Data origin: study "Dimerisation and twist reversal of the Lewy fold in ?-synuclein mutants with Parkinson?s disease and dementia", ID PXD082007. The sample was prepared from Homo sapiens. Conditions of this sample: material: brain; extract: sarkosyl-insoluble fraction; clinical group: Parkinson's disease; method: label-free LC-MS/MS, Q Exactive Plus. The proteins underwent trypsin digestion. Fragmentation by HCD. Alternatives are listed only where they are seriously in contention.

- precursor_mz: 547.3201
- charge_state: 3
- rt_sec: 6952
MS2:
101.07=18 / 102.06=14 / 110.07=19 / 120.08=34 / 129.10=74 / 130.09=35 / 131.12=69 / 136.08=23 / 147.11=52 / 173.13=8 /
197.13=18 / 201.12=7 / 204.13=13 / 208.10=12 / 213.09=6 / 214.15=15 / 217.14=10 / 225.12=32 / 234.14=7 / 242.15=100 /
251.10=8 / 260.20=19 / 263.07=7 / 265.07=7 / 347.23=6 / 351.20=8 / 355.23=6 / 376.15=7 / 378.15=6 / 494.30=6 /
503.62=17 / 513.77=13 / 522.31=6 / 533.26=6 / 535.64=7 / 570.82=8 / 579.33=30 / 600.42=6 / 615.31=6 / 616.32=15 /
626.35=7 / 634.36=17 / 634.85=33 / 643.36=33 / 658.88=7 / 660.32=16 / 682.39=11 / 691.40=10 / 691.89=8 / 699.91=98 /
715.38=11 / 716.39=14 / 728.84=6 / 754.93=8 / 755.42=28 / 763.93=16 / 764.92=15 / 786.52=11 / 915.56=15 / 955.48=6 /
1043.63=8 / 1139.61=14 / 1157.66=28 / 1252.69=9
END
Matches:
1. LQLQNQESVRALLK | 0.99
Modified residues: none | Molecular formula: C71H126N22O22 | Monoisotopic mass: 1638.9417 Da | Share of listed intensity explained: 61% | From protein: SRC kinase signaling inhibitor 1 (SRCIN1, Q9C0H9) | Organism: Homo sapiens | Precursor neutral mass: 1638.938 Da
Peak labels:
* 101.07 = Imm-Q
* 102.06 = Imm-E
* 129.10 = y1-H2O
* 130.09 = y1-NH3
* 147.11 = y1
* 214.15 = a2
* 225.12 = b2-NH3
* 242.15 = b2
* 260.20 = y2
* 355.23 = b3
* 522.31 = y9²⁺
* 570.82 = y10-NH3²⁺
* 579.33 = y10²⁺
* 600.42 = y5
* 634.36 = y11-H2O²⁺
* 634.85 = y11-NH3²⁺
* 643.36 = y11²⁺
* 691.40 = y12-NH3²⁺
* 699.91 = y12²⁺
* 754.93 = y13-H2O²⁺
* 755.42 = y13-NH3²⁺
* 763.93 = y13²⁺
* 786.52 = y7
* 915.56 = y8
* 1043.63 = y9
* 1157.66 = y10